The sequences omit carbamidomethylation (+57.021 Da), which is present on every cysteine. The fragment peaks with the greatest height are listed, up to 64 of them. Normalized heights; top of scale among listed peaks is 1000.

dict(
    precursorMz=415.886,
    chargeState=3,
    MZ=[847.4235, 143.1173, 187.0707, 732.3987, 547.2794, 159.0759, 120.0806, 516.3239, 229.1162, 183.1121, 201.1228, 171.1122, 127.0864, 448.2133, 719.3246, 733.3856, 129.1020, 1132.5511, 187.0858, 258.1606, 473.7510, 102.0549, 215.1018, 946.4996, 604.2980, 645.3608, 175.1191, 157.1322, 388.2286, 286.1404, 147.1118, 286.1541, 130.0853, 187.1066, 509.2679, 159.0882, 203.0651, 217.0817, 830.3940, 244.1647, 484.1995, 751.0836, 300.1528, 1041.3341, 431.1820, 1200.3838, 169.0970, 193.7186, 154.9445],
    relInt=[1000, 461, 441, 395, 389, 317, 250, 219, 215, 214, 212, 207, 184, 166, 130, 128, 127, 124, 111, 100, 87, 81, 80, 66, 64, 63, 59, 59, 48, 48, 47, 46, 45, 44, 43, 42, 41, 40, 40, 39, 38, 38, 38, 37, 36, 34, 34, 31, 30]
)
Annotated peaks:
* 102.0549 = imm(E)
* 129.1020 = y1-H2O
* 130.0853 = y1-NH3
* 147.1118 = y1
* 201.1228 = a2
* 229.1162 = b2
* 286.1404 = int(DAV)
* 300.1528 = b3
* 473.7510 = y8++
* 509.2679 = y9++
* 516.3239 = y4
* 645.3608 = y5
* 732.3987 = y6
* 830.3940 = y7-NH3
* 847.4235 = y7
* 946.4996 = y8
* 1132.5511 = y10
Candidate sequences:
1. LDAVDSEVNRK: 0.99
Modifications: none
Elemental formula: C51H88N16O20
Theoretical neutral mass: 1244.6361 Da
Residues whose order the peaks leave open: V8-R10

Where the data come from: The protease here was trypsin. These spectra were measured on Q Exactive. Charge deconvolution was applied to those fragments whose charge was readable.